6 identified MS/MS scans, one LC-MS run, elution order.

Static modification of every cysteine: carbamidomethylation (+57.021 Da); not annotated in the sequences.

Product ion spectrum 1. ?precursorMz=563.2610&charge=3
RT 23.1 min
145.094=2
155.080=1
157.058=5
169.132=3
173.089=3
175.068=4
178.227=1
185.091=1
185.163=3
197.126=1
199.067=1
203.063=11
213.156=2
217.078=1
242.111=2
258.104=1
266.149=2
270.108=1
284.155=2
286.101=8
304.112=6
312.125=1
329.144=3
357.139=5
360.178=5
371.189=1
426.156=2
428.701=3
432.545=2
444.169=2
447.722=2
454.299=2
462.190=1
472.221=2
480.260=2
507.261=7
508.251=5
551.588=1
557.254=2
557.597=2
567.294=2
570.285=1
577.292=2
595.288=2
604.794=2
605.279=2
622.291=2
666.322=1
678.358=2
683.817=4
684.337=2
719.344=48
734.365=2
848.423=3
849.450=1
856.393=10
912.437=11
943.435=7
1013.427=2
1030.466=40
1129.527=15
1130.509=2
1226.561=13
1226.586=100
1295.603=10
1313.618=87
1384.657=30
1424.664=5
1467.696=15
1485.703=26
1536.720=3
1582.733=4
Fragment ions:
y4+: 507.261
y5+: 622.291
y6+: 719.344
y6++: 360.178
y7+: 856.393
y7++: 428.701
y8+: 943.435
y8++: 472.221
y9+: 1030.466
y10+: 1129.527
y11+: 1226.586
y12+: 1313.618
y13+: 1384.657
y14+: 1485.703
b2+: 203.063
b3+: 304.112
y9-NH3+: 1013.427
y11-H2O++: 604.794
y12-H2O+: 1295.603
y13-H2O++: 683.817
y14-H2O+: 1467.696
y15-H2O+: 1582.733
b3-H2O+: 286.101
b4-H2O+: 357.139
b5-H2O+: 444.169
a2+: 175.068
prec-H2O+++: 557.254
int(PV-CO): 169.132
int(SP): 185.091
int(PV): 197.126
int(SPVS): 371.189
int(PVSSH): 508.251
Sequences that fit:
* SDTASPVSSHPDFNAR (99%)
Explained intensity: 83% | Residues the ladder does not order: S1-D2, F13-R16

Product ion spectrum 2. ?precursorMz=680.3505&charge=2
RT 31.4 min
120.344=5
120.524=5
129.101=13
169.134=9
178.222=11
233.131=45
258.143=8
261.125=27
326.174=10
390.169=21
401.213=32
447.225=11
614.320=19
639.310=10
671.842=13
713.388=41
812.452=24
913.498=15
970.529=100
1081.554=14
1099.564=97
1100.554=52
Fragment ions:
y3+: 401.213
y5+: 614.320
y6+: 713.388
y7+: 812.452
y8+: 913.498
y9+: 970.529
y10+: 1099.564
b2+: 261.125
b3+: 390.169
y10-H2O+: 1081.554
a2+: 233.131
prec-NH3++: 671.842
int(GTV): 258.143
Sequences that fit:
* M(+15.99)LEGTVVNVPER (99%)
Explained intensity: 78% | Protein match: Caseinolytic protease chaperone subunit, isoform C (ClpX, A0A0B4LID7) | Residues the ladder does not order: M1-L2, N8-V9, P10-R12

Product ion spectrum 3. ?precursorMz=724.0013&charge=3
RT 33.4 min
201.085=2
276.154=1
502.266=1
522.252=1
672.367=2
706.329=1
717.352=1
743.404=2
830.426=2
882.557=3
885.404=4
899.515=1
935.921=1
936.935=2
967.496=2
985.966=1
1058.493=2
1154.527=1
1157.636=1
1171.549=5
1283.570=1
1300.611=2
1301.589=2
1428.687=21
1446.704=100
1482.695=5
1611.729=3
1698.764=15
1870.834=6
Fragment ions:
y6+: 717.352
y7+: 830.426
y8+: 967.496
y13+: 1482.695
y14+: 1611.729
y15+: 1698.764
y16++: 885.404
y17+: 1870.834
y17++: 935.921
b2+: 201.085
Sequences that fit:
* EAVTASEGEDDVHLEADNIR (90%)
Explained intensity: 21% | Protein match: Centrosome-associated zinc finger protein Cp190 (Cp190, Q24478) | Residues the ladder does not order: E1-A2, G8-V12, E15-R20

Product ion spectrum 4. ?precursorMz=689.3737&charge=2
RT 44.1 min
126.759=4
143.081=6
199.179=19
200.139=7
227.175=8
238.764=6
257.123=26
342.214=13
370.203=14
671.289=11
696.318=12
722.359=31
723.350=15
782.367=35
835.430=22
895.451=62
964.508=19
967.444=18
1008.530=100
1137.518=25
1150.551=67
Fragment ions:
y7+: 782.367
y8+: 895.451
y9+: 1008.530
b2+: 143.081
b3+: 257.123
b4+: 370.203
y2-H2O+: 200.139
a4+: 342.214
int(IL-CO): 199.179
int(IL): 227.175
Sequences that fit:
* AANILLNTEGYAK (90%)
Explained intensity: 55% | Protein match: Serine/threonine-protein kinase hippo (hpo, Q8T0S6) | Residues the ladder does not order: N7-K13

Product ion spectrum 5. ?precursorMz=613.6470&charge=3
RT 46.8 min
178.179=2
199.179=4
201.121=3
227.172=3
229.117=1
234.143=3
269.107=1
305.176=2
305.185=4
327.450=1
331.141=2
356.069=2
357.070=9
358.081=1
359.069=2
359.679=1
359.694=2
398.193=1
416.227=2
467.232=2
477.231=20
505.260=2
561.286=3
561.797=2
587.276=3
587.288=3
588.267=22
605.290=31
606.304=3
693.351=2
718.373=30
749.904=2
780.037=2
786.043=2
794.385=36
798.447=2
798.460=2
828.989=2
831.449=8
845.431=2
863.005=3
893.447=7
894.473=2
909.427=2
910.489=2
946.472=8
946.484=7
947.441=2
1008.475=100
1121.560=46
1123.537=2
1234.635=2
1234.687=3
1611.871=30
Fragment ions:
y2+: 234.143
y3+: 305.185
y5+: 477.231
y6+: 605.290
y7+: 718.373
y7++: 359.694
y8+: 831.449
y8++: 416.227
y9+: 946.484
b3+: 467.232
b6+: 794.385
b7+: 893.447
b8+: 1008.475
b9+: 1121.560
b9++: 561.286
b10+: 1234.635
y6-H2O+: 587.276
y6-NH3+: 588.267
int(EV-CO): 201.121
int(EV): 229.117
Sequences that fit:
* YFRPTEVDLLQGDASK (99%)
Explained intensity: 75% | Protein match: GDP-mannose 4,6 dehydratase (Gmd, Q9VMW9) | Residues the ladder does not order: Y1-R3, P4-E6, G12-D13, S15-K16

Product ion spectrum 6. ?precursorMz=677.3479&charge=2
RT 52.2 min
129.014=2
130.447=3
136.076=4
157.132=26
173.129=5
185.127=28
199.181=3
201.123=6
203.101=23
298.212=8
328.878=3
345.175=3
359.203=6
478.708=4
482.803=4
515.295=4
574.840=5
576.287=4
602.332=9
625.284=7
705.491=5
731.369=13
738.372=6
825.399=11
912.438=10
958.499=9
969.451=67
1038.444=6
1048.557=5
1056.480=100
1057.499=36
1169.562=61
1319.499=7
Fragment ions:
y5+: 625.284
y6+: 738.372
y7+: 825.399
y8+: 912.438
y9+: 969.451
y10+: 1056.480
y11+: 1169.562
b2+: 185.127
b3+: 298.212
y11-H2O++: 576.287
a2+: 157.132
int(LS-CO): 173.129
int(LS): 201.123
int(LSGS): 345.175
Sequences that fit:
* ALLSGSSLEDSFK (99%)
Explained intensity: 69% | Protein match: Activator 1 subunit 5 (RfC3, Q9VKW3) | Residues the ladder does not order: A1-L2, E9-K13

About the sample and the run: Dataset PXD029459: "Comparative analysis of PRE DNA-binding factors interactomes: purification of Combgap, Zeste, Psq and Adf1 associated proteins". The sample derives from Drosophila melanogaster. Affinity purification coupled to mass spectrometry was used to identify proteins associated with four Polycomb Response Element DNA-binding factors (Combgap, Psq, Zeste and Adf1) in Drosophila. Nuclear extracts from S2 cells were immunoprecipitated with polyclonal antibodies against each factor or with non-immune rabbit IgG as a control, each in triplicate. Recorded for this sample: strain: S2 cells; material: nuclear extract; extract: immunoprecipitation eluate. Proteins were subjected to digestion with trypsin. The spectra were recorded on Orbitrap Fusion Lumos.